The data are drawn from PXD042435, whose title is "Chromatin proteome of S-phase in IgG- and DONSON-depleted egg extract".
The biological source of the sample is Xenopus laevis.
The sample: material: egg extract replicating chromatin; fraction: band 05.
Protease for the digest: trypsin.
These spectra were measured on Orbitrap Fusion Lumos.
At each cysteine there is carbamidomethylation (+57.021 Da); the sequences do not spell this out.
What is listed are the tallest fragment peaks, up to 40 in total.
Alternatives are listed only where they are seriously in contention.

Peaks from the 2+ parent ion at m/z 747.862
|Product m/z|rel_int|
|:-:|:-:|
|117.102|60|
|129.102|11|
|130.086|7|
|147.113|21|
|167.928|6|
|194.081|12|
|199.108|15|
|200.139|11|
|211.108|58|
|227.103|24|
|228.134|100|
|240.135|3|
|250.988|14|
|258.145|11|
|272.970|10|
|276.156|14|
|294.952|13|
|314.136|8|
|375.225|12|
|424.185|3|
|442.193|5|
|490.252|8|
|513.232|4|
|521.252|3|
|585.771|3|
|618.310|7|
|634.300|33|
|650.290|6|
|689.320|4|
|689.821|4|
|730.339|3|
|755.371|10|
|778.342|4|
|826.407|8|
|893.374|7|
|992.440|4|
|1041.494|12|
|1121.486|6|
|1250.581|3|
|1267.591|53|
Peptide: VQPESQAHQDVEK - 0.99
Formula: C62H99N19O24 | Theoretical neutral mass: 1493.7110 Da | Share of listed intensity explained: 75% | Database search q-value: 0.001 | Precursor neutral mass: 1493.709 Da | Order taken from the database: V1-Q2, S5-Q6
Peak identities: y1 at 147.11, y2 at 276.16, y3 at 375.23, y4 at 490.25, y5 at 618.31, y6 at 755.37, y7 at 826.41, y9 at 1041.49, y9 2+ at 521.25, y10 2+ at 585.77, y11 at 1267.59, y11 2+ at 634.30, b2 at 228.13, y1-H2O at 129.10, y1-NH3 at 130.09, y2-H2O at 258.15, y12-H2O 2+ at 689.32, y12-NH3 2+ at 689.82, b2-NH3 at 211.11, a2 at 200.14, int PE-CO at 199.11, int PE at 227.10, int PES at 314.14, int QPES at 442.19, int PESQA at 513.23, int PESQAH at 650.29